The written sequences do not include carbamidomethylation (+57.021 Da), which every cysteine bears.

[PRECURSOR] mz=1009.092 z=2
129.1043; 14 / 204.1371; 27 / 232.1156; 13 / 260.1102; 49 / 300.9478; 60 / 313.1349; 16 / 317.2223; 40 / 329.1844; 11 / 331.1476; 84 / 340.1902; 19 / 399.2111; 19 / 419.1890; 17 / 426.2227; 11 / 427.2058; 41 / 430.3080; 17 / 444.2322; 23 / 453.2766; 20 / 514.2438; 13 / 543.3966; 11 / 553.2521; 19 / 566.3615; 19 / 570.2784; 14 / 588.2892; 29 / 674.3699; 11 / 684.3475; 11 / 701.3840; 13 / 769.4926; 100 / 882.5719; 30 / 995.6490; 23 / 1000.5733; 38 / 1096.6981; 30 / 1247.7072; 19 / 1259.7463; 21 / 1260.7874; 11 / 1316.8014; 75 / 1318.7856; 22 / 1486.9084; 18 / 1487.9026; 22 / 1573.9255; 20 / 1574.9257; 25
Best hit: QMALSGIGYTILPELIIGK
Confidence in the match: almost certain
Formula: C93H157N21O26S | Explained intensity: 78% | Bond coverage: 13 of 18 | Protein match: LysR family transcriptional regulator (ccpC, A0A1D2JZU7) | Neutral mass: 2016.169 Da
Identified fragments: 129.1043 y(1)-H2O | 204.1371 y(2) | 232.1156 a(2) | 260.1102 b(2) | 313.1349 b(3)-H2O | 317.2223 y(3) | 329.1844 int. ALSG | 331.1476 b(3) | 340.1902 int. LPE | 426.2227 b(4)-H2O | 427.2058 b(4)-NH3 | 430.3080 y(4) | 444.2322 b(4) | 453.2766 int. ILPE | 514.2438 b(5)-NH3 | 543.3966 y(5) | 566.3615 int. PELII | 570.2784 b(6)-H2O | 588.2892 b(6) | 684.3475 b(7)-NH3 | 769.4926 y(7) | 882.5719 y(8) | 1000.5733 precursor-NH3++ | 1096.6981 y(10) | 1316.8014 y(12) | 1486.9084 y(14) | 1487.9026 y(14) iso1 | 1573.9255 y(15) | 1574.9257 y(15) iso1

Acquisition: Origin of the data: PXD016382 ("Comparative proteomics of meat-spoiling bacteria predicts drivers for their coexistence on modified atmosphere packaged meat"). Recorded for this sample: material: bacterial cells; medium: meat simulation medium; time: exponential growth phase. enzyme=trypsin. Instrument: Q Exactive HF-X (fragmentation by HCD).